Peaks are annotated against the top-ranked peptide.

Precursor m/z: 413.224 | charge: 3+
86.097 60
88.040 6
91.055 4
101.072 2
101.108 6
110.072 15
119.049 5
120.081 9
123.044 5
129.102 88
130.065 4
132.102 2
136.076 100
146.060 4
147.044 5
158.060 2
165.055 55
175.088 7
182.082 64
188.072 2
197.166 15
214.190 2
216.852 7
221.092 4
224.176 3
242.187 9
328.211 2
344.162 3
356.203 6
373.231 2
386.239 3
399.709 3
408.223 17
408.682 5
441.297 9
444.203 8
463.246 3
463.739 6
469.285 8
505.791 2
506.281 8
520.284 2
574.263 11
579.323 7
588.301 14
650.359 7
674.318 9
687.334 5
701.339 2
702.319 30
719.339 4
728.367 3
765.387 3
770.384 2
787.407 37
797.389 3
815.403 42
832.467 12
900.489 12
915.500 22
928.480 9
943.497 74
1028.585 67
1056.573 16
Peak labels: 182.082 is y1 +Y, 579.323 is y4 +RQL, 650.359 is y5 +A, 765.387 is y6 +D, 242.187 is b2 +KI, 386.239 is b4 +SG, 588.301 is b6 +SD, 408.223 is b8(2+) +AR, 943.497 is b9 +Q, 1056.573 is b10 +L, 224.176 is b2-18, 399.709 is b8-17(2+), 463.246 is b9-18(2+), 463.739 is b9-17(2+), 520.284 is b10-17(2+), 101.108 is a1, 214.190 is a2, 915.500 is a9, 1028.585 is a10, 356.203 is int(ARQ), 469.285 is int(ARQL), 86.097 is imm(L/I), 88.040 is imm(D), 101.072 is imm(Q), 136.076 is imm(Y)
Sequences that fit:
1) KISGSDARQLY 0.99
Modifications: none
Molecular formula: C53H88N16O18
Calculated monoisotopic mass: 1236.6463 Da
Explained intensity: 53%
Protein match: Ribosomal protein S6 kinase alpha-3 (RPS6KA3, P51812)
Organism: Homo sapiens
Order not shown by the fragments: K1-I2, S3-G4

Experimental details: This sample is of Homo sapiens origin. Recorded for this sample: extract: MHC class I immunoprecipitated peptides. No protease was used to prepare these peptides. The mass spectrometer used for acquisition was orbitrap.